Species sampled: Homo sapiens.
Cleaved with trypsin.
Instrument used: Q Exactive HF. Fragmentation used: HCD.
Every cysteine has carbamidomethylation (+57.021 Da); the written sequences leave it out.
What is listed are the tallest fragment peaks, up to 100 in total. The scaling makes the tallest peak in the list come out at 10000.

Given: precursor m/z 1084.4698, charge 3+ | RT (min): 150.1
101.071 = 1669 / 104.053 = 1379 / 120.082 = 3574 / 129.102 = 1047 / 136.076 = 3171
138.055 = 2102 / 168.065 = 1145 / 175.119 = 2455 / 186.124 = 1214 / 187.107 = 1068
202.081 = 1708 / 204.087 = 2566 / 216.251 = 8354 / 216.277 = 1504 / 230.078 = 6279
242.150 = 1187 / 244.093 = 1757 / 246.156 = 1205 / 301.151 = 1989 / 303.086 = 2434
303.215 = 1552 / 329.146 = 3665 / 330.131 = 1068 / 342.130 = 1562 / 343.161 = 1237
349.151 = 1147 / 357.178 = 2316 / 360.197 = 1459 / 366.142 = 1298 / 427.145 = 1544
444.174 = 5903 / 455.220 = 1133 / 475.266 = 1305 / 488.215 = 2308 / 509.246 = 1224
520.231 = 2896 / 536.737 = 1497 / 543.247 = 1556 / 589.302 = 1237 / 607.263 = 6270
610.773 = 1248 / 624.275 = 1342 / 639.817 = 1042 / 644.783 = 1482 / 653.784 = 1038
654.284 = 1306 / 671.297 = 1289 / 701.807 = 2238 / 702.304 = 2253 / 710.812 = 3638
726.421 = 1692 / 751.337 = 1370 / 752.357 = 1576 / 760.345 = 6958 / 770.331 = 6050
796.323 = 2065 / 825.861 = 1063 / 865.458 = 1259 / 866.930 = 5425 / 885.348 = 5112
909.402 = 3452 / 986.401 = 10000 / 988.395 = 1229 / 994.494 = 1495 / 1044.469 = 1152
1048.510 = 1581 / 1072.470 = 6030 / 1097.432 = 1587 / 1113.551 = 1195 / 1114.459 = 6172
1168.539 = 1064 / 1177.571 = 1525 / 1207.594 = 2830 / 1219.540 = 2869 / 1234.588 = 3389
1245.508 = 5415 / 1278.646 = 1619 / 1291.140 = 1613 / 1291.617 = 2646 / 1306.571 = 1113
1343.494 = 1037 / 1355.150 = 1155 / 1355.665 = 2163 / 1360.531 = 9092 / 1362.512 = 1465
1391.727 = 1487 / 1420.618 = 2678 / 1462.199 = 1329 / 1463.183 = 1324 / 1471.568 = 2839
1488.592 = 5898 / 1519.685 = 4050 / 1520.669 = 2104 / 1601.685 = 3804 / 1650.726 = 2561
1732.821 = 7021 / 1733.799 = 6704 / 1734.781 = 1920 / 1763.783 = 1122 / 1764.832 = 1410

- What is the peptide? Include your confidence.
  VSQGHN(+0.98)GDLYFSNVMLQDMQTDYSCNAR - very high

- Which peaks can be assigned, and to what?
  * 101.071 = imm(Q)
* 104.053 = imm(M)
* 120.082 = imm(F)
* 136.076 = imm(Y)
* 175.119 = y1
* 187.107 = b2
* 202.081 = int. SN
* 242.150 = int. LQ
* 244.093 = int. QD
* 246.156 = y2
* 301.151 = int. SNV
* 349.151 = int. FSN
* 357.178 = int. LQD
* 360.197 = y3
* 488.215 = int. MLQD
* 509.246 = b5
* 520.231 = y4
* 536.737 = b10^2
* 607.263 = y5
* 624.275 = b6
* 644.783 = b12-H2O^2
* 653.784 = b12^2
* 654.284 = b12^2 iso1
* 701.807 = b13-H2O^2
* 702.304 = b13-NH3^2
* 710.812 = b13^2
* 751.337 = b14-H2O^2
* 760.345 = b14^2
* 770.331 = y6
* 796.323 = b8
* 825.861 = b15^2
* 885.348 = y7
* 909.402 = b9
* 986.401 = y8
* 1044.469 = a10
* 1072.470 = b10
* 1097.432 = y9-NH3
* 1114.459 = y9
* 1219.540 = b11
* 1245.508 = y10
* 1306.571 = b12
* 1343.494 = y11-NH3
* 1360.531 = y11
* 1420.618 = b13
* 1471.568 = y12-NH3
* 1488.592 = y12
* 1519.685 = b14
* 1601.685 = y13
* 1650.726 = b15
* 1763.783 = b16

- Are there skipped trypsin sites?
  There are none.

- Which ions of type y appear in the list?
  y1, y2, y3, y4, y5, y6, y7, y8, y9, y10, y11, y12 and y13.

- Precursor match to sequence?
  Calculated m/z 1084.4657 implies an error of +3.7 ppm.